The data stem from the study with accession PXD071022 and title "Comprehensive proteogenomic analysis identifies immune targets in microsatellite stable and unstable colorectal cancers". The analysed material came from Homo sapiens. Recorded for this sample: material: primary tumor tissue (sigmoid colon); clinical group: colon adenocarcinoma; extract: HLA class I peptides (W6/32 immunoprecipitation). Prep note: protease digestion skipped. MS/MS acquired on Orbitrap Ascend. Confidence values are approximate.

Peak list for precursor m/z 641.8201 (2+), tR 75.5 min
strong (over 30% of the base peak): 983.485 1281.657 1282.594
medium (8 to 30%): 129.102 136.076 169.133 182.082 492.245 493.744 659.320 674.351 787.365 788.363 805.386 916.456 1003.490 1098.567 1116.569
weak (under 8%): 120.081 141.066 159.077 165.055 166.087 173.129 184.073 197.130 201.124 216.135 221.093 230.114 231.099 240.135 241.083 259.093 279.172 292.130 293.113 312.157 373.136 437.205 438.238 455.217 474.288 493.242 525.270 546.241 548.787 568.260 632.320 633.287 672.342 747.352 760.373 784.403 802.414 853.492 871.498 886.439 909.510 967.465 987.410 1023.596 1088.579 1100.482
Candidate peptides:
1) GEIPVDFSKQY (prob. 99%)
Monoisotopic mass: 1281.6241 Da
Share of listed intensity explained: 25%
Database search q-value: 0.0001
Source protein: Transmembrane protein 19 (TMEM19, Q96HH6)
Precursor neutral mass: 1281.626 Da
Order taken from the database: G1-E2, K9-Q10
Annotated peaks: 120.08: F immonium, 136.08: Y immonium, 159.08: a2, 182.08: y1, 292.13: y2-H2O, 293.11: y2-NH3, 312.16: internal-PVD, 438.24: y3, 492.25: y8++, 525.27: y4, 548.79: y9++, 672.34: y5, 674.35: internal-PVDFSK, 787.37: y6, 886.44: y7, 983.49: y8